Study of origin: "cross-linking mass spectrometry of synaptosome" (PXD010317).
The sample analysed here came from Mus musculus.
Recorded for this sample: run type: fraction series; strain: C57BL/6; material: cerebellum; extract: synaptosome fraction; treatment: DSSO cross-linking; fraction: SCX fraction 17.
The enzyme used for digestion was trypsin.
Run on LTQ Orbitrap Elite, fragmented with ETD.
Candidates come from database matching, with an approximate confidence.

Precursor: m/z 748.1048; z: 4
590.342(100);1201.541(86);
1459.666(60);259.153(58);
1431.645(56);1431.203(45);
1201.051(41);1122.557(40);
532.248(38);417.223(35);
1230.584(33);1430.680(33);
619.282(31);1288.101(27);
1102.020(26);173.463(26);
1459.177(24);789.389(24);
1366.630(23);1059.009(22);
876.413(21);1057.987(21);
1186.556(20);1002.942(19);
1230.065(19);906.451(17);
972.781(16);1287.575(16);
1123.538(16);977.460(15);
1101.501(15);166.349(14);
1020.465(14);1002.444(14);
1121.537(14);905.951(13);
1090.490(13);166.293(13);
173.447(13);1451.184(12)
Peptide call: GLPPAHNPWEPKPDWAC(+57.02)SGSLGSDTGQK
Reliability: 0.90
PTMs: carbamidomethylation on C17; Formula: C131H193N37O42S; Explained intensity: 51%; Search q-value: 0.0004; Species: Mus musculus; Order taken from the database: L2-H6, N7-W9, E10-A16, S18-G19, L21-G22, T25-G26
Fragment matches: z2 at 259.15, z4 at 417.22, z5 at 532.25, z6 at 619.28, z8 at 789.39, z9 at 876.41, z11 at 1020.47, z19^2 at 1002.44, z22^2 at 1201.05, z27^3 at 972.78, c6 at 590.34, c16^2 at 905.95, c19^2 at 1057.99, c20^2 at 1101.50, c22^2 at 1186.56, c23^2 at 1230.07, c24^2 at 1287.58, c26^2 at 1366.63, c27^2 at 1430.68, c16^2 isotope at 906.45, z19^2 isotope at 1002.94